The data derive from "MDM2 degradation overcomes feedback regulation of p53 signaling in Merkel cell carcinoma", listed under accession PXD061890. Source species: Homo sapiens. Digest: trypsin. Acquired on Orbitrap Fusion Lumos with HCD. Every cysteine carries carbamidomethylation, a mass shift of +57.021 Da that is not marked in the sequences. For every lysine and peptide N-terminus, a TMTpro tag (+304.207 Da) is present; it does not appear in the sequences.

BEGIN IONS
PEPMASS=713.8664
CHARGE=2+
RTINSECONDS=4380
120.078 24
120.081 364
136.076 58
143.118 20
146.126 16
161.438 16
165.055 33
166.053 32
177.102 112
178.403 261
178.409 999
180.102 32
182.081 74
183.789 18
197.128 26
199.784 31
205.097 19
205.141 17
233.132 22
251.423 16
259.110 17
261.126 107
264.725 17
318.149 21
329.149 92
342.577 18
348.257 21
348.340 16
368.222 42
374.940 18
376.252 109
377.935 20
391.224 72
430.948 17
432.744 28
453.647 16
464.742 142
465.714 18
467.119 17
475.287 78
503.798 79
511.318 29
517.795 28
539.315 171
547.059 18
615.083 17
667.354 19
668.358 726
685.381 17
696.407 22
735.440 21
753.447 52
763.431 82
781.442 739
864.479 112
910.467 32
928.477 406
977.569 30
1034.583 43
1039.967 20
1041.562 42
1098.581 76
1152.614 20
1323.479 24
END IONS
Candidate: AYELM(ox)LGFY
Conf.: 99%
Mods: oxidation on M5
Molecular formula: C62[13C]7H100N10[15N]2O18S
Calculated mass: 1425.7175 Da
Error: +0.5 ppm
Intensity explained: 60%
Bonds covered: 8 of 8
Source protein: Opioid growth factor receptor (OGFR, Q9NZT2)
Position in protein: 170-178
Organism: Homo sapiens
Measured neutral mass: 1425.718 Da
Peptide ends: one end was not made by the enzyme
Order not shown by the fragments: none
Matched peaks:
m/z 120.081: imm. F
m/z 136.076: imm. Y
m/z 177.102: int. GF-28
m/z 182.081: y_1
m/z 205.097: int. GF
m/z 233.132: int. LM(ox)-28
m/z 261.126: int. LM(ox)
m/z 318.149: int. M(ox)LG
m/z 329.149: y_2
m/z 348.257: a_1
m/z 376.252: b_1
m/z 511.318: a_2
m/z 539.315: b_2
m/z 668.358: b_3
m/z 753.447: a_4
m/z 763.431: b_4-18
m/z 781.442: b_4
m/z 864.479: b_5-64
m/z 910.467: b_5-18
m/z 928.477: b_5
m/z 977.569: b_6-64
m/z 1034.583: b_7-64
m/z 1041.562: b_6
m/z 1098.581: b_7